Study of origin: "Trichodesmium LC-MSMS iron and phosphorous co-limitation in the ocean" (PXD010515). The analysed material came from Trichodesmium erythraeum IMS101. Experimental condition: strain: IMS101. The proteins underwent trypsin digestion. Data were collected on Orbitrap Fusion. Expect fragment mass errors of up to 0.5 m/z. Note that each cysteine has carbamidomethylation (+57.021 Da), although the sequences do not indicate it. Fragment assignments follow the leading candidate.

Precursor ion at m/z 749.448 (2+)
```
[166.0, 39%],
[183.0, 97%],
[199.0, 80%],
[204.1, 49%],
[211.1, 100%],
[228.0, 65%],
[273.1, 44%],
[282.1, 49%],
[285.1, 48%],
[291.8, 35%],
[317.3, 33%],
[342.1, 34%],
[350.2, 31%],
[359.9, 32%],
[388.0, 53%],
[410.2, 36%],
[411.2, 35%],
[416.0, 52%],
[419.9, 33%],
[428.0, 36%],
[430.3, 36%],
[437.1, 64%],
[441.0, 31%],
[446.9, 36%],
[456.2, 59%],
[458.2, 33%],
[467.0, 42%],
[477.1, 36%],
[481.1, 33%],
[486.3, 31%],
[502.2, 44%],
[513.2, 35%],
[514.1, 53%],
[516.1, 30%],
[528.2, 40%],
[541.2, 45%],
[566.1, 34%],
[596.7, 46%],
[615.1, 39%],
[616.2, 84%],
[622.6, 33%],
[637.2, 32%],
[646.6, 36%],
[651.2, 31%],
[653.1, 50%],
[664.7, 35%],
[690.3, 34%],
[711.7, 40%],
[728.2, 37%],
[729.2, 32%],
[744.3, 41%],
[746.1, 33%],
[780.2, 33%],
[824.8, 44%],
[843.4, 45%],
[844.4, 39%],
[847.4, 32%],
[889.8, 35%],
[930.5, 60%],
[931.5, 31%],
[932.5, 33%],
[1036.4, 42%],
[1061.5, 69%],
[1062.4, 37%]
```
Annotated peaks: 204.1 = y2 +GK, 317.3 = y3 +L, 430.3 = y4 +L, 930.5 = y8, 1061.5 = y9 +M, 437.1 = b4, 728.2 = b6 +MC, 199.0 = a2, 931.5 = y8 M+1, 1062.4 = y9 M+1
Assignment: LIPLMCINILLGK
Confidence: 90%
Chemical formula: C69H124N16O16S2; Explained intensity: 18%; Backbone bonds with an ion: 6 of 12; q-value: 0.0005; Organism: Trichodesmium erythraeum; Observed mass: 1496.881 Da